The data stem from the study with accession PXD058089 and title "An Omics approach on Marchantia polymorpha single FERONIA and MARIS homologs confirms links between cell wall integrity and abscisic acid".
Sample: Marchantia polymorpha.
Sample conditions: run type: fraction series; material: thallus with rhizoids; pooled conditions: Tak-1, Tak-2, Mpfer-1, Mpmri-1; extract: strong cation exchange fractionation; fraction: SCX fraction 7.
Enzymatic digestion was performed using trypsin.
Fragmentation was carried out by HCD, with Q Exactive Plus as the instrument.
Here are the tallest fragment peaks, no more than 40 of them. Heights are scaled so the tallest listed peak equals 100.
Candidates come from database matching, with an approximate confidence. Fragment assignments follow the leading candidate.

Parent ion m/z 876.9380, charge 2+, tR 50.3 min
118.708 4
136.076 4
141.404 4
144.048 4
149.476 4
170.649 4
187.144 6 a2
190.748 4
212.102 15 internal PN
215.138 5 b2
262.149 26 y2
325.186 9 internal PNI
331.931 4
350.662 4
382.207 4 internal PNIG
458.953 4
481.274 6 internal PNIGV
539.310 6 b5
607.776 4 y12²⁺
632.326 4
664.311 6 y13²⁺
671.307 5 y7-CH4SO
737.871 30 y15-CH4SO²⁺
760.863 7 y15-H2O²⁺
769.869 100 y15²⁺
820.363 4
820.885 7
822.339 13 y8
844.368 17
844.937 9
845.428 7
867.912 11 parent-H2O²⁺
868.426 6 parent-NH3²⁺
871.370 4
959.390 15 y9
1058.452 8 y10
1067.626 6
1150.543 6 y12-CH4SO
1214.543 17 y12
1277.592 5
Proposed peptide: LTPNIGVVHSGM[Oxidation]GPDSR 0.90
Molecular formula: C73H121N23O25S
Intensity explained: 75%
Bonds covered: 7 of 16
Protein's organism: Marchantia polymorpha
Neutral mass: 1751.861 Da
Residues whose order the peaks leave open: L1-T2, P3-N4, G6-V7, S10-D15, S16-R17